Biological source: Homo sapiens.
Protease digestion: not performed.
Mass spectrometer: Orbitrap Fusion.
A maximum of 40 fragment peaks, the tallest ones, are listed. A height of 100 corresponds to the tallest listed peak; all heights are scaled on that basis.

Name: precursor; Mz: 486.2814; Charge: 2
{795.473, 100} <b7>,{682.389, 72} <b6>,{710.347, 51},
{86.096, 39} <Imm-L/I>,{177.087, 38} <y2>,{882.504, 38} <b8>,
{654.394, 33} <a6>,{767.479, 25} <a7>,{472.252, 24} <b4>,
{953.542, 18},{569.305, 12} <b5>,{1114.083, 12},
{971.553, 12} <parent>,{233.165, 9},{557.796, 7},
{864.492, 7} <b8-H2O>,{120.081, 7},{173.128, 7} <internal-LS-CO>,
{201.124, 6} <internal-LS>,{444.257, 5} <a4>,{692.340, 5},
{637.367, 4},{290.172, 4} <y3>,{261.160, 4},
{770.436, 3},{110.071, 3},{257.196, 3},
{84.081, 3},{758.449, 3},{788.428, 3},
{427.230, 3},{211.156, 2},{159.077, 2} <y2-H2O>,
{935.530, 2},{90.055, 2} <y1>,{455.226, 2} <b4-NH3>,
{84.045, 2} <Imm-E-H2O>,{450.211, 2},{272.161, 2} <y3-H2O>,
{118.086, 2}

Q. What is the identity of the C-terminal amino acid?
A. The residue is alanine (A).

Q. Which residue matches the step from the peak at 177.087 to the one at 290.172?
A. The distance between the peaks is 113.085, which fits the residue mass of leucine or isoleucine (L/I), 113.084.

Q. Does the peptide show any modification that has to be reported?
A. The answer is no.

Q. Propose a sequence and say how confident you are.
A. RVSEPLLSA
P(correct): 0.99

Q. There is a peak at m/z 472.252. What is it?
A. The peak at m/z 472.252 belongs to b4, i.e. the first 4 residues (RVSE), charge 1+.

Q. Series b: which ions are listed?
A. b4, b5, b6, b7 and b8.

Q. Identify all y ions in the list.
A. y1, y2 and y3.